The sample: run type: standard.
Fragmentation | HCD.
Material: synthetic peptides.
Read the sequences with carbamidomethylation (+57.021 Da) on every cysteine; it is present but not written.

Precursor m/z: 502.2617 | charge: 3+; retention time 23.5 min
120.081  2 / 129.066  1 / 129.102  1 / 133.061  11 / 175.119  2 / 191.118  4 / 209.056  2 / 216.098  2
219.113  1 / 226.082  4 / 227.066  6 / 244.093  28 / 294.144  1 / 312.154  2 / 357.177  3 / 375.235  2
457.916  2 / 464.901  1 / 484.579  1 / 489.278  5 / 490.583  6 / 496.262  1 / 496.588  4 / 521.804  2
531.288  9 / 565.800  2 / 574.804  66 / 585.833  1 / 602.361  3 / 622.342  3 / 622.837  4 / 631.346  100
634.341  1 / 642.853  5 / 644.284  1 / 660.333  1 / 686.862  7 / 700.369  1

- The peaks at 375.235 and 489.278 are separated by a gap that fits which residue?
  The residue mass of asparagine (N) is 114.043, which matches the gap of 114.043.

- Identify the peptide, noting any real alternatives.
  DQLSSRSELNTVR (0.99)

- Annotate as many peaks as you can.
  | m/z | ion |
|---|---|
| 175.119 | y1 |
| 216.098 | a2 |
| 226.082 | b2-H2O |
| 227.066 | b2-NH3 |
| 244.093 | b2 |
| 357.177 | b3 |
| 375.235 | y3 |
| 489.278 | y4 |
| 496.262 | p-H2O^3 |
| 496.588 | p-NH3^3 |
| 531.288 | y9^2 |
| 565.800 | y10-H2O^2 |
| 574.804 | y10^2 |
| 602.361 | y5 |
| 622.342 | y11-H2O^2 |
| 622.837 | y11-NH3^2 |
| 631.346 | y11^2 |
| 686.862 | y12-NH3^2 |

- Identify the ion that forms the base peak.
  Peak at m/z 631.346, assigned y11^2: the last 11 residues (LSSRSELNTVR), charge 2+.

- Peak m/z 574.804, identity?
  At m/z 574.804: y10^2, corresponding to the last 10 residues (SSRSELNTVR), charge 2+.

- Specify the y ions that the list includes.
  y1, y3, y4, y5, y9, y10 and y11.